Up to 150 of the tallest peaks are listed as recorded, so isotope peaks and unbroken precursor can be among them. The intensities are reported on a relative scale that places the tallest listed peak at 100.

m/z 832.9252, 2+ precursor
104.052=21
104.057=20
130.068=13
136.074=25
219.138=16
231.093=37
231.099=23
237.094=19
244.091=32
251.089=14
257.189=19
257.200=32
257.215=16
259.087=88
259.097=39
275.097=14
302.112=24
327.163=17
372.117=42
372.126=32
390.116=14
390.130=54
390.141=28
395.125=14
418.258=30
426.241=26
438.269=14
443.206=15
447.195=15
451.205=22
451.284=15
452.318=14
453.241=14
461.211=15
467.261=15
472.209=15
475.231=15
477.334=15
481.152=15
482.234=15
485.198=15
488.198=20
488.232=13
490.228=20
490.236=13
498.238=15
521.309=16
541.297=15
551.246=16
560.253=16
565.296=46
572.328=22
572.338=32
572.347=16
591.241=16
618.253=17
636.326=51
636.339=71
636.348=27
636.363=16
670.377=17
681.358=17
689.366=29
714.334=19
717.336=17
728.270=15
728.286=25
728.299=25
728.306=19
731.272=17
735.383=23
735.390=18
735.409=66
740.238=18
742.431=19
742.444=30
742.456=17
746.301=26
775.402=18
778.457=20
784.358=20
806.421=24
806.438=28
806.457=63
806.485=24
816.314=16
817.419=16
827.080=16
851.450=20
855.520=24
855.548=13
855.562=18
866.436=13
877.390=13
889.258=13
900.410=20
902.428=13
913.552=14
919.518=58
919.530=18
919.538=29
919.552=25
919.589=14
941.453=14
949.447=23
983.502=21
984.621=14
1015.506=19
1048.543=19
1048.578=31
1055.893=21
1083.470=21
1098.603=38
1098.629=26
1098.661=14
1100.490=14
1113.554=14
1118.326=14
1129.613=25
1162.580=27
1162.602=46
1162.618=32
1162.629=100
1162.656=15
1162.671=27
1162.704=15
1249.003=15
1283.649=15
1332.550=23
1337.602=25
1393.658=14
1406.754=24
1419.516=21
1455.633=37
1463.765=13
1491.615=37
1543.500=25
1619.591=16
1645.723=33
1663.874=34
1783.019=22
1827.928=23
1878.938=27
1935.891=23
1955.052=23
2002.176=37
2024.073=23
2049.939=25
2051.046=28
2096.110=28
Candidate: EEMINELAVAM[+15.9949]TAVK (0.99)
Molecular formula: C70H121N17O25S2; Backbone bonds with an ion: 10 of 14; Protein match: Transmembrane emp24 domain-containing protein 2 (TMED2, Q15363); Protein positions: 131-145; Organism: Homo sapiens; Order taken from the database: T12-K15
Fragment ions:
104.052,M immonium
231.099,a2
259.097,b2
372.126,b3-H2O
390.130,b3
418.258,y4
485.198,b4-H2O
565.296,y5
572.338,y6-CH4SO
636.339,y6
728.286,b6-H2O
735.409,y7
742.444,y8-CH4SO
746.301,b6
806.438,y8
855.520,y9-CH4SO
919.530,y9
1048.578,y10
1083.470,b10-NH3
1098.629,y11-CH4SO
1100.490,b10
1162.618,y11
1406.754,y13

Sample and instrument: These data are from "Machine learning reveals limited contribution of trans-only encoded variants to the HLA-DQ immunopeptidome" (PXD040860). Sample species: Homo sapiens. The sample: run type: fraction series; strain: IHW09013; material: HLA-homozygous B lymphoblastoid cells; medium: RPMI with 15% fetal bovine serum and sodium pyruvate; extract: HLA-DQ-bound peptides (SPVL3 antibody affinity eluate); fraction: RP-HPLC fraction 26. Protease digestion: not performed. MS used: TripleTOF 5600.